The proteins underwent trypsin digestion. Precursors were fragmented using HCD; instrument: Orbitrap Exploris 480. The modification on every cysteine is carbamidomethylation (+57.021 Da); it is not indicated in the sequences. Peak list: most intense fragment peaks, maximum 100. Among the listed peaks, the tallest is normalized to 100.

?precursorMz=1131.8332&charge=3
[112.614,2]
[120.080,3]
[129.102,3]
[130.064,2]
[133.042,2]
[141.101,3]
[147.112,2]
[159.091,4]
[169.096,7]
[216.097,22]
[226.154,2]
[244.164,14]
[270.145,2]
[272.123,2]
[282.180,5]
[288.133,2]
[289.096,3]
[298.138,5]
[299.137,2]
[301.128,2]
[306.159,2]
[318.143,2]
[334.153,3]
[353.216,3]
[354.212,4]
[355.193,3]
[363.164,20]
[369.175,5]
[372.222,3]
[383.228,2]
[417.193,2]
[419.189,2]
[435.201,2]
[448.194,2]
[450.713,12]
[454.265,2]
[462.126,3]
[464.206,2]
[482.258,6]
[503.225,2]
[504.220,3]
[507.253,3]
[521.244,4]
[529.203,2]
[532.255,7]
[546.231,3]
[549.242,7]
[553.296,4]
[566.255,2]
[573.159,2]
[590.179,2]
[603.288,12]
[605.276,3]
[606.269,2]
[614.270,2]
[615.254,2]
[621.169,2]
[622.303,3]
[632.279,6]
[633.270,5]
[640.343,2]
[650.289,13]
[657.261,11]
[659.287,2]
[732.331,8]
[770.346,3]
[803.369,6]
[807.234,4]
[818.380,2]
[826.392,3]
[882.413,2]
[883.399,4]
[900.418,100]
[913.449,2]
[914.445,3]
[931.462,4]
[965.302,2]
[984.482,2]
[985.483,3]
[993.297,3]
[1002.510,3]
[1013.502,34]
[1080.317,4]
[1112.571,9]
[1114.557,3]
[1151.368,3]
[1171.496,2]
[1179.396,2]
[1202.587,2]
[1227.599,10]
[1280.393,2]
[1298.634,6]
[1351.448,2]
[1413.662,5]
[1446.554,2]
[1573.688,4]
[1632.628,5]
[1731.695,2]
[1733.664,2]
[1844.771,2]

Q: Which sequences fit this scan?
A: TNFWTPALAEASGEGCQCDADVLPAEACQPK, probability 0.99

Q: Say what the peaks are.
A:
147.11  y1
244.16  y2
372.22  y3
532.26  y4
603.29  y5
732.33  y6
803.37  y7
900.42  y8
450.71  y8(2+)
1013.50  y9
507.25  y9(2+)
1112.57  y10
1227.60  y11
1298.63  y12
1413.66  y13
1573.69  y14
216.10  b2
363.16  b3
549.24  b4
650.29  b5
818.38  b7
931.46  b8
1202.59  b11
129.10  y1-H2O
226.15  y2-H2O
354.21  y3-H2O
355.19  y3-NH3
882.41  y8-H2O
883.40  y8-NH3
632.28  b5-H2O
913.45  b8-H2O
984.48  b9-H2O
141.10  internal PA-CO
169.10  internal PA
270.15  internal TPA
272.12  internal AEA
282.18  internal PAL
288.13  internal WT
289.10  internal CQ
298.14  internal PAE
306.16  internal FW-CO
334.15  internal FW
353.22  internal PALA
369.18  internal PAEA
383.23  internal TPAL
417.19  internal FWT-H2O
435.20  internal FWT
448.19  internal NFW
462.13  internal CDAD
482.26  internal PALAE
529.20  internal PAEAC
553.30  internal PALAEA
657.26  internal PAEACQ
120.08  Imm-F
133.04  Imm-C(cam)
159.09  Imm-W
985.48  b9-H2O isotope